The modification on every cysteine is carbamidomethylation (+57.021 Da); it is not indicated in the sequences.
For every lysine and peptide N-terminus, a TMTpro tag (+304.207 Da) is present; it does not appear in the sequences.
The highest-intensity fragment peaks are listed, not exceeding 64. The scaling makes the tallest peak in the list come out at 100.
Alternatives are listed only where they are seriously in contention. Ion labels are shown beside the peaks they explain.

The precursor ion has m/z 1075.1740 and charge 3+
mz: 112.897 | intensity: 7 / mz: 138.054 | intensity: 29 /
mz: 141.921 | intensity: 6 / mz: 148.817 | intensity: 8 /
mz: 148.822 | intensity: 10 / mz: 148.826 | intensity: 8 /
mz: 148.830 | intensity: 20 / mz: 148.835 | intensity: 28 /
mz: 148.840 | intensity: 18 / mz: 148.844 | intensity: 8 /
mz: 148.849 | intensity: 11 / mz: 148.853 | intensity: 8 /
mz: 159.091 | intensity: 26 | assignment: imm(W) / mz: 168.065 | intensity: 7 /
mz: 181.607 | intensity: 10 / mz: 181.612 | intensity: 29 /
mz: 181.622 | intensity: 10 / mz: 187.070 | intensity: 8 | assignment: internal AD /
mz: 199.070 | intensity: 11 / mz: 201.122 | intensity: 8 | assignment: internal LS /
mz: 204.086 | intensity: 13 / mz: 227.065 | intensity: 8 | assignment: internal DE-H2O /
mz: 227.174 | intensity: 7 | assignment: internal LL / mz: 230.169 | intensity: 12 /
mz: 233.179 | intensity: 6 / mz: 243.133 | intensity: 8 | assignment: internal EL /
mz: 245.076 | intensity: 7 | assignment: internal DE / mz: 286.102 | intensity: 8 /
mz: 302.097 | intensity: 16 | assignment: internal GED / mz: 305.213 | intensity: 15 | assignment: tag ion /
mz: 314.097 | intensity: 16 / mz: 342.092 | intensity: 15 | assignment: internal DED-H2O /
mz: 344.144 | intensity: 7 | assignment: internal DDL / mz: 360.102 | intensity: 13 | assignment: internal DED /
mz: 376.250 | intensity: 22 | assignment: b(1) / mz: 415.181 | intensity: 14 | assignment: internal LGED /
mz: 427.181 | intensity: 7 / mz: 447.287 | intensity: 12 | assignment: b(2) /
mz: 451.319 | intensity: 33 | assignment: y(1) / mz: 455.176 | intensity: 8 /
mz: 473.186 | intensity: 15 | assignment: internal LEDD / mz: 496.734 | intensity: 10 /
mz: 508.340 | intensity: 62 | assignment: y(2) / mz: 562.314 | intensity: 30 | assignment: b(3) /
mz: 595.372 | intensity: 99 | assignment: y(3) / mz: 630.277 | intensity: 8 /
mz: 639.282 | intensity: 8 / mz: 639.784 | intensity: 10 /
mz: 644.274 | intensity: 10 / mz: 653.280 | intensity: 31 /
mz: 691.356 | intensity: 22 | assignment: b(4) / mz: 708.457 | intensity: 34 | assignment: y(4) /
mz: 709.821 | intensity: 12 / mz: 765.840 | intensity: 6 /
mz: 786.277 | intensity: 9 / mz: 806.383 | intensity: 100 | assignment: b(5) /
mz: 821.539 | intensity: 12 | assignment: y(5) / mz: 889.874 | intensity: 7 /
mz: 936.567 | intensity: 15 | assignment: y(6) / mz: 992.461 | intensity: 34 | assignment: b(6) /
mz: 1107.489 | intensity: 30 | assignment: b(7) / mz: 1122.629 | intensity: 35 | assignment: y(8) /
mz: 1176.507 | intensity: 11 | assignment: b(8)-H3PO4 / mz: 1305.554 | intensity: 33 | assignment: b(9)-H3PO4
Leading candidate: AADEDWDS[+79.9663]ELEDDLLGEDLLSGK
Assignment confidence: 0.99
Modifications: phosphorylation on S8 | Elemental formula: C123[13C]14H214N27[15N]4O55P | Precursor mass error: +0.4 ppm | Bonds covered: 14 of 22 | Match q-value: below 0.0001 | From protein: RNA-binding protein 33 (RBM33, Q96EV2) | Protein positions: 34-56 | Precursor neutral mass: 3222.500 Da | Residues the ladder does not order: S8-L15, G16-E17

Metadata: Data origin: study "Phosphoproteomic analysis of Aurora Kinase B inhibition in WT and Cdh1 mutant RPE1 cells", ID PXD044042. In terms of species, the sample is from Homo sapiens. Experimental condition: strain: RPE1; material: cells; tmt mix: wild type and Cdh1 mutant, barasertib and untreated. Digestion was done with trypsin. MS/MS on Orbitrap Eclipse, fragmentation by HCD.